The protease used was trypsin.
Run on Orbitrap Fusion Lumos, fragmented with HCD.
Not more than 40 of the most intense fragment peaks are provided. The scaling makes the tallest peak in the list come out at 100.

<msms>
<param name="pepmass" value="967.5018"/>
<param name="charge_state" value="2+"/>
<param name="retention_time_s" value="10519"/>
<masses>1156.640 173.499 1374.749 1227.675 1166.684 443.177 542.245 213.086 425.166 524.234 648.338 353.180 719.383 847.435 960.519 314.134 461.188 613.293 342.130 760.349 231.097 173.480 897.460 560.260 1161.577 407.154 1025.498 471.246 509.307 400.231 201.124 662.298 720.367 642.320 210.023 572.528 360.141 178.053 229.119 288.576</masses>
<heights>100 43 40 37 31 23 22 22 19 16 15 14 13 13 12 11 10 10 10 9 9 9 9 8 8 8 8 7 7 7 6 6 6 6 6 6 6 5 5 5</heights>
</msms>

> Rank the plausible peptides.
ETETVFAPVIQAGMEALK
P(correct): 99%

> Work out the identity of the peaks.
internal TV at 201.12, b2-H2O at 213.09, b2 at 231.10, b3-H2O at 342.13, b3 at 360.14, b4-H2O at 443.18, b4 at 461.19, internal PVIQA at 509.31, b5-H2O at 542.25, b5 at 560.26, y6 at 648.34, y7 at 719.38, b7-H2O at 760.35, y8 at 847.44, y9 at 960.52, y11 at 1156.64, y12 at 1227.68, y13 at 1374.75

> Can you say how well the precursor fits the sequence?
From the calculated m/z, 967.5006, an error of +1.2 ppm follows.

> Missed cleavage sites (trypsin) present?
None present.